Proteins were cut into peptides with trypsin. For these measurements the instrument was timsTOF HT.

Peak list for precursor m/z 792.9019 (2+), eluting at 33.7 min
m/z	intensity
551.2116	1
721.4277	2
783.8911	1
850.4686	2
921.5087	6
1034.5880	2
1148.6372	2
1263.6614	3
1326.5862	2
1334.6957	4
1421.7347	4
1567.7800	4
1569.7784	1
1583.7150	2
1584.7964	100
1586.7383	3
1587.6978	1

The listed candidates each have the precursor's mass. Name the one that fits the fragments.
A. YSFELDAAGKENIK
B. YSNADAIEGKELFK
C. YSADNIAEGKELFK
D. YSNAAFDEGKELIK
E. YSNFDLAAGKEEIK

It's C: YSADNIAEGKELFK.

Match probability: 0.99
Identified fragments:
551.2116 → b5
721.4277 → y6
783.8911 → precursor-18^2
850.4686 → y7
921.5087 → y8
1034.5880 → y9
1148.6372 → y10
1263.6614 → y11
1334.6957 → y12
1421.7347 → y13
1584.7964 → precursor